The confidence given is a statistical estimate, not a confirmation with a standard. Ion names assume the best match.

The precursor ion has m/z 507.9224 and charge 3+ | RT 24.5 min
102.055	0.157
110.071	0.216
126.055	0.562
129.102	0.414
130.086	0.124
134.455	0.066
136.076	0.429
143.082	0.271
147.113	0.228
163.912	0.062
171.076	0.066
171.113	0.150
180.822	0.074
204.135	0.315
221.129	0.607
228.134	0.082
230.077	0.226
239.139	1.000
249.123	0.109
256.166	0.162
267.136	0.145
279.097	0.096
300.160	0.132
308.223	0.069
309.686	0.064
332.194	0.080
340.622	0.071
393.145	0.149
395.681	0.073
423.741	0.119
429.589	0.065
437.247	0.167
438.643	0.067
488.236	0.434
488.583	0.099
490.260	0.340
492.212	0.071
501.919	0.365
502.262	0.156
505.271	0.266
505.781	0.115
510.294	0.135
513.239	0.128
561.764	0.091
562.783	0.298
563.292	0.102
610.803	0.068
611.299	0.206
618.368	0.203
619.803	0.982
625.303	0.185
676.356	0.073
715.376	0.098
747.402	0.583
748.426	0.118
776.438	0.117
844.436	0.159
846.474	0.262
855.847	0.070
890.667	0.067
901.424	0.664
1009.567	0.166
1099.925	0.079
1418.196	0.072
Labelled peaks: y11++ (619.803), y7 (747.402), immonium Y (136.076), y1-H2O (129.102), p-H2O+++ (501.919), y5 (490.260), y2 (204.135), y10++ (562.783), a1 (143.082), y9++ (505.271), y8 (846.474), y1 (147.113), int. ND (230.077), y11-NH3++ (611.299), y6 (618.368), a2 (256.166), immonium E (102.055), int. NDY (393.145), b2-NH3 (267.136), b4 (513.239), y1-NH3 (130.086), y8++ (423.741), int. DY (279.097), int. IN (228.134), y3 (332.194), y12++ (676.356), int. NDYV (492.212), y11-H2O++ (610.803), b1 (171.076), y6++ (309.686)
Putative peptide: [+42.0106]-QINDYVEKGTQGK
Certainty: secure
Formula: C65H104N18O24 | Mass error: -1.1 ppm | Intensity explained: 52% | Bond coverage: 11 of 12 | Source protein: Alpha-1-antitrypsin (SERPINA1, P01009) | Position in protein: 180-192 | Organism: Homo sapiens | Observed mass: 1520.745 Da | Order taken from the database: G9-T10

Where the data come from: This sample is of Homo sapiens origin. Cleavage enzyme: trypsin. The fragmentation method was HCD.